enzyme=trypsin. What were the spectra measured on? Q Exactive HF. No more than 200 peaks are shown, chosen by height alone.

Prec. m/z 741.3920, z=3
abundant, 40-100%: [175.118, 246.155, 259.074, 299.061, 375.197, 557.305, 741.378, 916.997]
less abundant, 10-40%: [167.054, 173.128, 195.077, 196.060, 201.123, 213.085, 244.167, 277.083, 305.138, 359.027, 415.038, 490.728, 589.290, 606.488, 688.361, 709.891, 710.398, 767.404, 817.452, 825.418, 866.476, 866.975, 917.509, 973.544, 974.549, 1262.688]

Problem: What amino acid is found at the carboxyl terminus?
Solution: Arginine, written R.

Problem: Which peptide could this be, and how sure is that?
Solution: EM[Oxidation]LTVVDRPVLQHVVDEAR [0.99]

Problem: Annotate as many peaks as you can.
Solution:
| m/z | ion |
|---|---|
| 175.12 | y1 |
| 259.07 | b2-H2O |
| 917.00 | y16^2+ |
| 375.20 | y3 |
| 246.16 | y2 |
| 589.29 | y5 |
| 866.98 | y15^2+ isotope |
| 866.48 | y15^2+ |
| 277.08 | b2 |
| 688.36 | y6 |
| 709.89 | y12^2+ |
| 1262.69 | y11 |
| 825.42 | y7 |
| 201.12 | internal TV |
| 973.54 | y17^2+ |
| 213.09 | b2-CH4SO |
| 710.40 | y12^2+ isotope |
| 173.13 | internal TV-CO |
| 767.40 | y13^2+ |

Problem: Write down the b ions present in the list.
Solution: b2.

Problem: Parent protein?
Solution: UTP--glucose-1-phosphate uridylyltransferase (SAMN04488557_0563, A0A1I7MWC3, Hyphomicrobium facile), residues 32 to 50 (not unique: other genes encoding it, 1).

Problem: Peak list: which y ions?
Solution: y1, y2, y3, y5, y6, y7, y11, y12, y13, y15, y16 and y17.

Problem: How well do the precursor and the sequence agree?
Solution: m/z calculated: 741.3914. Resulting error: +0.8 ppm.